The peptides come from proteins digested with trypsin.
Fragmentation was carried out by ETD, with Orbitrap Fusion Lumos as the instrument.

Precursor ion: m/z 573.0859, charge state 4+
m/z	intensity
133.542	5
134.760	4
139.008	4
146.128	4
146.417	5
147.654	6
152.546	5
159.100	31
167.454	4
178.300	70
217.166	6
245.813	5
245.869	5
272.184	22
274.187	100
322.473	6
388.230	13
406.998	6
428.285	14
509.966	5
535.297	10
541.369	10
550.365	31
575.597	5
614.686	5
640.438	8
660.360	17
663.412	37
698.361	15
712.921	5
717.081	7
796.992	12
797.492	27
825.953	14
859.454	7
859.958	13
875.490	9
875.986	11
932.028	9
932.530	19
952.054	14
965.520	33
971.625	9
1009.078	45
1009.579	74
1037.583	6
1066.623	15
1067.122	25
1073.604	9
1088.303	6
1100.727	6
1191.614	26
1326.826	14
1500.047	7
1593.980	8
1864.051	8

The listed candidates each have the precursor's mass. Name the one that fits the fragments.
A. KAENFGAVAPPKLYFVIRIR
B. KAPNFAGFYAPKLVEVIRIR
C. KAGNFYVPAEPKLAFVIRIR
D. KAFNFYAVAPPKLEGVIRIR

Choice C (KAGNFYVPAEPKLAFVIRIR).

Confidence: very strong
Interpreted peaks:
159.10 → z1
272.18 → z2
428.29 → z3
541.37 → z4
640.44 → z5
971.63 → z8
550.37 → z9(2+)
663.41 → z11(2+)
796.99 → z14(2+)
952.05 → z16(2+)
1009.08 → z17(2+)
1037.58 → z18(2+)
146.13 → c1
217.17 → c2
274.19 → c3
388.23 → c4
535.30 → c5
698.36 → c6
965.52 → c9
1191.61 → c11
660.36 → c12(2+)
825.95 → c15(2+)
875.49 → c16(2+)
932.03 → c17(2+)
1066.62 → c19(2+)
1100.73 → z9+H
1326.83 → z11+H
1593.98 → z14+H
875.99 → c16(2+)+i
932.53 → c17(2+)+i
1009.58 → z17(2+)+i
1067.12 → c19(2+)+i